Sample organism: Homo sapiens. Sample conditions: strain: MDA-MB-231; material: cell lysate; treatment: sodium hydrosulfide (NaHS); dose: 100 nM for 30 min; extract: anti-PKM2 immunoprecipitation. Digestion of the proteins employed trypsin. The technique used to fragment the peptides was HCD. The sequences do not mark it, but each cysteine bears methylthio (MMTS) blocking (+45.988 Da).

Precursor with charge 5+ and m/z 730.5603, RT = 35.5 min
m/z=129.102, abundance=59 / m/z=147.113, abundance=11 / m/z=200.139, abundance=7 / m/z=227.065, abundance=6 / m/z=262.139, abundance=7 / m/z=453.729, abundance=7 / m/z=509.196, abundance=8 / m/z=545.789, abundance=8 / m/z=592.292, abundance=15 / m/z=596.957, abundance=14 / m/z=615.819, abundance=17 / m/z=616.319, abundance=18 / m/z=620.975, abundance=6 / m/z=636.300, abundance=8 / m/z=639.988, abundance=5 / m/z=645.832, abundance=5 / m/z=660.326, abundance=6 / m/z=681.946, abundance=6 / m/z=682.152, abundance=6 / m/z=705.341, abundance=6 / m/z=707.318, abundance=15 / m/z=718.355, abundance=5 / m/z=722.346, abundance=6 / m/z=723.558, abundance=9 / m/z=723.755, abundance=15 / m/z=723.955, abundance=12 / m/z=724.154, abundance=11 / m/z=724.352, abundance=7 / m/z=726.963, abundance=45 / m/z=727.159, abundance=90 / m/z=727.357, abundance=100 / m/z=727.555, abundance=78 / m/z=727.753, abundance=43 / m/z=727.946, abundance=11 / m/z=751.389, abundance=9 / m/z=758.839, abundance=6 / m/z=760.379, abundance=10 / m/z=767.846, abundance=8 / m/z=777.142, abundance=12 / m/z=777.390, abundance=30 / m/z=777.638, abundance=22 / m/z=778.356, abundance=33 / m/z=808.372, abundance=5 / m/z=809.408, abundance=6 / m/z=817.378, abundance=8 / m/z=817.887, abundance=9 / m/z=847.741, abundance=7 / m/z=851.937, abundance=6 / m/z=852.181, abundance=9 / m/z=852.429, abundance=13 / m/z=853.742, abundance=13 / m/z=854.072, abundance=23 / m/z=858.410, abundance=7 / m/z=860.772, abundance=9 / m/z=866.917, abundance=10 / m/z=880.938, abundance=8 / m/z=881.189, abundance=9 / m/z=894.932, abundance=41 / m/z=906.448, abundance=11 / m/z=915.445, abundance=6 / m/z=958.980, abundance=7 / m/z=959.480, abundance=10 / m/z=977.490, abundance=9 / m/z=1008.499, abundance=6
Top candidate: EDGNKPGKEDGNGVHVVKPGDTVNDIAKAN(deam)GTTADK (prob. 90%)
PTMs: deamidation on N30
Elemental formula: C151H246N46O59
Mass error: -0.3 ppm
Species: Staphylococcus aureus
Residues whose order the peaks leave open: E1-V14, P19-G20, T22-V23, N24-D25, G31-A34
Ions assigned:
y(1)+: 147.11
y(2)+: 262.14
y(6)+: 592.29
y(7)+: 707.32
y(8)+: 778.36
y(9)+: 906.45
y(9)++: 453.73
y(10)+: 977.49
y(11)++: 545.79
y(13)++: 660.33
y(15)++: 760.38
y(16)++: 817.89
y(18)++: 894.93
y(18)+++: 596.96
y(19)++: 958.98
y(20)++: 1008.50
y(22)+++: 751.39
b(15)++: 767.85
b(16)++: 817.38
b(17)++: 866.92
b(18)+++: 620.98
b(23)+++: 777.39
b(25)+++: 853.74
y(1)-H2O+: 129.10
y(10)-H2O+: 959.48
b(2)-H2O+: 227.07
b(15)-H2O++: 758.84
b(16)-H2O++: 808.37
b(17)-NH3++: 858.41
precursor-H2O^5: 726.96
precursor-NH3^5: 727.16
internal AK: 200.14
precursor-NH3^5 isotope: 727.36
precursor-NH3^5 2nd isotope: 727.56
precursor-NH3^5 3rd isotope: 727.75
b(25)+++ isotope: 854.07